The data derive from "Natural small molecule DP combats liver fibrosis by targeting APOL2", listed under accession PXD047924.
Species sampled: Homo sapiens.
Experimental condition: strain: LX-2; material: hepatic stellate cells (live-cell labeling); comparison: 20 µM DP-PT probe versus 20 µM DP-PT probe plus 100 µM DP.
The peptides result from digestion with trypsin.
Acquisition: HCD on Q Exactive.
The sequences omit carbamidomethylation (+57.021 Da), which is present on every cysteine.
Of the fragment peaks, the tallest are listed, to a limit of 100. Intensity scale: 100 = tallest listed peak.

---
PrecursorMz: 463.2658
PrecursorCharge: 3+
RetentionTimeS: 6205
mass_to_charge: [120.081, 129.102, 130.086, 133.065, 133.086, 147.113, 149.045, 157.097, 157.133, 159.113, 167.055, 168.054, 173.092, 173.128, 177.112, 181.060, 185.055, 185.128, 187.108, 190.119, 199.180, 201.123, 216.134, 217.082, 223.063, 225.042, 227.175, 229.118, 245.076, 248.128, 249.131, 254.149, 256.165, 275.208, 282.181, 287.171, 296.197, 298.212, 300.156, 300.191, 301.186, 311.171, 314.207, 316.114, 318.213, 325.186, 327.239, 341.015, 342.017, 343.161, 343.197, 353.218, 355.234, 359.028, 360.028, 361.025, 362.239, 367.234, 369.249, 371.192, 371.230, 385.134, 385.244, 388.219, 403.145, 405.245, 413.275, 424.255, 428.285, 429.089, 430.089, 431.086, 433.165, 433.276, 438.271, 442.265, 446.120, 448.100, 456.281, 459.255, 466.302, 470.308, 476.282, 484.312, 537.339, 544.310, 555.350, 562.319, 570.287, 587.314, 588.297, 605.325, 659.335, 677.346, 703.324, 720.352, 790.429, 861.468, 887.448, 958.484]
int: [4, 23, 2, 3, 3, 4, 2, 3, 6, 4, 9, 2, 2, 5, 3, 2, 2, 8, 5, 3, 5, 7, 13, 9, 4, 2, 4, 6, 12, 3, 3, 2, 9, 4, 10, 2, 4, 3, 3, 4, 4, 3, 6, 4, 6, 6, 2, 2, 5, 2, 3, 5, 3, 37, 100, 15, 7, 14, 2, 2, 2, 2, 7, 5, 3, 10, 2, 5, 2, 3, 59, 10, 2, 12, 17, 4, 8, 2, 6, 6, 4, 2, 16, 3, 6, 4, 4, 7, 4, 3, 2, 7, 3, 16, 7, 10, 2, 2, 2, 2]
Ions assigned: y1 +K at 147.113, y2 +K[Carbamyl] at 318.213, y3 +S at 405.245, y4 +A at 476.282, y5 +E at 605.325, y6 +D at 720.352, b2 +VS at 187.108, b3 +I at 300.191, b4 +L at 413.275, b5 +A at 484.312, b6 +A at 555.350, y1-18 at 129.102, y1-17 at 130.086, y2-17 at 301.186, y3-17 at 388.219, y4-17 at 459.255, y5-18 at 587.314, y5-17 at 588.297, y6-17 at 703.324, y8-17 at 887.448, y9-17 at 958.484, b3-18 at 282.181, b5-18 at 466.302, b6-18 at 537.339, a2 at 159.113
Best match: VSILAAIDEASK[Carbamyl]K (confidence 0.40) or other (confidence 0.60)